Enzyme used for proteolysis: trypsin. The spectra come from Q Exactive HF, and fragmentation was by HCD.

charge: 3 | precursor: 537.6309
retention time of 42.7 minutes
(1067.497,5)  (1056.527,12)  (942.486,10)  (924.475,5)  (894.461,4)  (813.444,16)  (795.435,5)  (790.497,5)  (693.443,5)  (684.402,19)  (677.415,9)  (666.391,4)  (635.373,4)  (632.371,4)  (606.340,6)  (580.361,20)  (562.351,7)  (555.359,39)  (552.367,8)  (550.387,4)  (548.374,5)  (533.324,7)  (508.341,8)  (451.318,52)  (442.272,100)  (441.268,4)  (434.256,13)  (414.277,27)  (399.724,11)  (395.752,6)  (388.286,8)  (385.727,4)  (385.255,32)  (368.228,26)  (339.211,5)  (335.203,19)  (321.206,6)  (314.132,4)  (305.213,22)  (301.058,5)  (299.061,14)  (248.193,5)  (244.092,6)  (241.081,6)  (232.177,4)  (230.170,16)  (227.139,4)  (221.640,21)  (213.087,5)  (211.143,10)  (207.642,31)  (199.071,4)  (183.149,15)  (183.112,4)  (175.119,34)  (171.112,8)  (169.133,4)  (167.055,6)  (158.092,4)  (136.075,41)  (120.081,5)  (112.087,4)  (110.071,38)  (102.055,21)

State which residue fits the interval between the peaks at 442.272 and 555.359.
Between the peaks lies a gap of 113.087, matching leucine or isoleucine (L/I), for which the residue mass is 113.084.

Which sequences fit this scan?
(+304.21)-HINEEEGIPLR (confidence 0.99)

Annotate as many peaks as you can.
175.119 -> y1; 385.255 -> y3; 684.402 -> y6; 813.444 -> y7; 942.486 -> y8; 442.272 -> b1; 221.640 -> b1++; 555.359 -> b2; 335.203 -> b3++; 399.724 -> b4++; 1056.527 -> b6; 158.092 -> y1-NH3; 368.228 -> y3-NH3; 666.391 -> y6-H2O; 795.435 -> y7-H2O; 924.475 -> y8-H2O; 414.277 -> a1; 171.112 -> int GI; 183.149 -> int IP-CO; 211.143 -> int IP; 244.092 -> int NE; 102.055 -> immonium E; 110.071 -> immonium H; 112.087 -> immonium R-NH3; 305.213 -> cleaved tag

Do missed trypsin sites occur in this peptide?
It has none.

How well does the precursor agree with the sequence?
The error is -2.5 ppm relative to the theoretical m/z of 537.6322.

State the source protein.
Probable magnesium transporter NIPA4 (At1g71900, Q94AH3), residues 325 to 335.